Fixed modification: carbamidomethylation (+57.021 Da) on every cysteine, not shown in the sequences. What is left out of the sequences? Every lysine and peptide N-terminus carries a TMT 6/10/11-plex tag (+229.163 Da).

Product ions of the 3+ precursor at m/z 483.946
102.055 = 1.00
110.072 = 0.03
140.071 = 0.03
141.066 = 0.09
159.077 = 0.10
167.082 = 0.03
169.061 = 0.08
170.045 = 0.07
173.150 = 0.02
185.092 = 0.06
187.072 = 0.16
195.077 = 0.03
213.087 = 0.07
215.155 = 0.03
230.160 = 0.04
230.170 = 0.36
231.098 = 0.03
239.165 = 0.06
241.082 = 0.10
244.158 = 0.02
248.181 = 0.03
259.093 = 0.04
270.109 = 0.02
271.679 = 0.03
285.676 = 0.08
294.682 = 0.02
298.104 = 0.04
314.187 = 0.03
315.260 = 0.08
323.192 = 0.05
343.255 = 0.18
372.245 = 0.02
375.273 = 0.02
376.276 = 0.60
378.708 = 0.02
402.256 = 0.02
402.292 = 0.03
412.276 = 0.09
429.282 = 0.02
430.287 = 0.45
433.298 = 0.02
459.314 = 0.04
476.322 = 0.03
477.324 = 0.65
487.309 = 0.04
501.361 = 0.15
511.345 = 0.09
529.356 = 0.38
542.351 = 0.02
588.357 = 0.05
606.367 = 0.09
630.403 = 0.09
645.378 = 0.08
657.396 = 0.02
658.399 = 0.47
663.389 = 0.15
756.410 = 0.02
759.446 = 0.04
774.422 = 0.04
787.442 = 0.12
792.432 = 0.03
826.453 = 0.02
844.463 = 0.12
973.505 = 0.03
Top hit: ISVEEGETK (confident, 99%)
PTMs: only the fixed ones
Calculated monoisotopic mass: 1448.8128 Da
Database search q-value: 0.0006
From protein: rRNA 2'-O-methyltransferase fibrillarin (FBLL1, I3JMN4)
Protein positions: 122-130
Protein's organism: Oreochromis niloticus
Peak identities:
102.055 = 1.00 (imm(E))
110.072 = 0.03 (none)
140.071 = 0.03 (none)
141.066 = 0.09 (none)
159.077 = 0.10 (internal-EG-CO)
167.082 = 0.03 (none)
169.061 = 0.08 (internal-EG-H2O)
170.045 = 0.07 (none)
173.150 = 0.02 (none)
185.092 = 0.06 (none)
187.072 = 0.16 (internal-EG)
195.077 = 0.03 (none)
213.087 = 0.07 (internal-ET-H2O)
215.155 = 0.03 (none)
230.160 = 0.04 (y2-H2O++)
230.170 = 0.36 (cleaved tag)
231.098 = 0.03 (internal-ET)
239.165 = 0.06 (y2++)
241.082 = 0.10 (internal-EE-H2O)
244.158 = 0.02 (none)
248.181 = 0.03 (none)
259.093 = 0.04 (internal-EE)
270.109 = 0.02 (none)
271.679 = 0.03 (none)
285.676 = 0.08 (none)
294.682 = 0.02 (y3-H2O++)
298.104 = 0.04 (none)
314.187 = 0.03 (none)
315.260 = 0.08 (a1)
323.192 = 0.05 (y4-H2O++)
343.255 = 0.18 (b1)
372.245 = 0.02 (none)
375.273 = 0.02 (none)
376.276 = 0.60 (y1)
378.708 = 0.02 (none)
402.256 = 0.02 (none)
402.292 = 0.03 (a2)
412.276 = 0.09 (b2-H2O)
429.282 = 0.02 (none)
430.287 = 0.45 (b2)
433.298 = 0.02 (none)
459.314 = 0.04 (y2-H2O)
476.322 = 0.03 (none)
477.324 = 0.65 (y2)
487.309 = 0.04 (none)
501.361 = 0.15 (a3)
511.345 = 0.09 (b3-H2O)
529.356 = 0.38 (b3)
542.351 = 0.02 (none)
588.357 = 0.05 (y3-H2O)
606.367 = 0.09 (y3)
630.403 = 0.09 (a4)
645.378 = 0.08 (y4-H2O)
657.396 = 0.02 (none)
658.399 = 0.47 (b4)
663.389 = 0.15 (y4)
756.410 = 0.02 (none)
759.446 = 0.04 (a5)
774.422 = 0.04 (y5-H2O)
787.442 = 0.12 (b5)
792.432 = 0.03 (y5)
826.453 = 0.02 (b6-H2O)
844.463 = 0.12 (b6)
973.505 = 0.03 (b7)

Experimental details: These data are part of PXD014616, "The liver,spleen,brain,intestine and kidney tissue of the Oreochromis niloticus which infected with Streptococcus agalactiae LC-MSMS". The sample originates from Oreochromis niloticus niloticus. Digestion enzyme: trypsin. Spectra were recorded on Q Exactive using HCD fragmentation.